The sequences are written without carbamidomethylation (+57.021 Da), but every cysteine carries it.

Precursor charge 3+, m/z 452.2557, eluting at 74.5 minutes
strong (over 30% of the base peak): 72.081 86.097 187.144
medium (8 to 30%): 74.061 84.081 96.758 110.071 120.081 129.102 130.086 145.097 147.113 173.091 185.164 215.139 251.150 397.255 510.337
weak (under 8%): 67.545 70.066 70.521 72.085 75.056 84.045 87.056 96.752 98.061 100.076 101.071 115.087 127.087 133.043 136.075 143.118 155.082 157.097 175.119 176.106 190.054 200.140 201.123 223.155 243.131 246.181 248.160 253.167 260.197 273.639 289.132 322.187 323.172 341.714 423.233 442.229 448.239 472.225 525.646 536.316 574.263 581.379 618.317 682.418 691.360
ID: CKEVGVTALHIK
ID confidence: very high, 99%
Other possibilities: none
Mods: only the fixed ones | Molecular formula: C59H103N17O17S | Theoretical neutral mass: 1353.7439 Da | Precursor mass error: +1.0 ppm | Explained intensity: 69% | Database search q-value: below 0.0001
Annotated peaks: imm V at 72.081, y1++ at 74.061, imm E-H2O at 84.045, imm K-NH3 at 84.081, imm L/I at 86.097, imm H at 110.071, y1-H2O at 129.102, y1-NH3 at 130.086, a1 at 133.043, internal-TA-CO at 145.097, y1 at 147.113, internal-TA-H2O at 155.082, internal-VG at 157.097, internal-TA at 173.091, internal-VT at 201.123, internal-LH-CO at 223.155, internal-LH at 251.150, y2 at 260.197, b2 at 289.132, internal-ALH at 322.187, y6++ at 341.714, y3 at 397.255, internal-TALH at 423.233, y4 at 510.337, b5 at 574.263, y5 at 581.379, y6 at 682.418

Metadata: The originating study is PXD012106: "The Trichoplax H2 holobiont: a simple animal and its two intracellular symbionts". The sample comes from Trichoplax sp. H2. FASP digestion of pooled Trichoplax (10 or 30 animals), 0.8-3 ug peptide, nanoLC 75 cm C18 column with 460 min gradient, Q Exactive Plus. Recorded for this sample: material: whole animals. Protein cleavage by trypsin. Fragmentation was done with HCD.